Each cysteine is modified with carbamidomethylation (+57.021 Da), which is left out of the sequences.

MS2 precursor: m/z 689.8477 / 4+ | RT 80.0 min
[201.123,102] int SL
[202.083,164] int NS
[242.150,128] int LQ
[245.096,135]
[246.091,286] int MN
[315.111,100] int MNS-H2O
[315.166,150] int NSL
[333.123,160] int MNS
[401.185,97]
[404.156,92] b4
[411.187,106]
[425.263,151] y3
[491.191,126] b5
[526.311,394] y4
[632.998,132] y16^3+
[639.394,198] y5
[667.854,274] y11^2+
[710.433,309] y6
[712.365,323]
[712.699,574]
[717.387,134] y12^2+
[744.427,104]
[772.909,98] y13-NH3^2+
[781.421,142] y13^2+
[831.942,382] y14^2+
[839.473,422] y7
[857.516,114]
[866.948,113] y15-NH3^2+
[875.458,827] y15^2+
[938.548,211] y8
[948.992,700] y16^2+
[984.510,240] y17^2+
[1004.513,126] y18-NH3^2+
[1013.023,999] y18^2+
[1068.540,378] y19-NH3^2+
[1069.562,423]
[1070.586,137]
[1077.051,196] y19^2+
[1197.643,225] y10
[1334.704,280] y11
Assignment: SAMNSLQGAFSTQVHQMVEALTHLR
ID confidence: 99%
Alternatives: n/a
Formula: C117H190N36O37S2
Theoretical neutral mass: 2755.3534 Da
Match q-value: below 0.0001
Order not shown by the fragments: S1-N4, Q16-M17, H23-R25

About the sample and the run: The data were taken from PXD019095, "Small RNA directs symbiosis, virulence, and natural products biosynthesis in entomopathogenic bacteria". The analysed material came from Photorhabdus laumondii. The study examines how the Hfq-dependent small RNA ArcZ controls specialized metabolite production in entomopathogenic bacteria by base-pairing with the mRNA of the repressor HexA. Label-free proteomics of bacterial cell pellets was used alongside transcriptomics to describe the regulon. Digested with trypsin. MS/MS acquired on Q Exactive.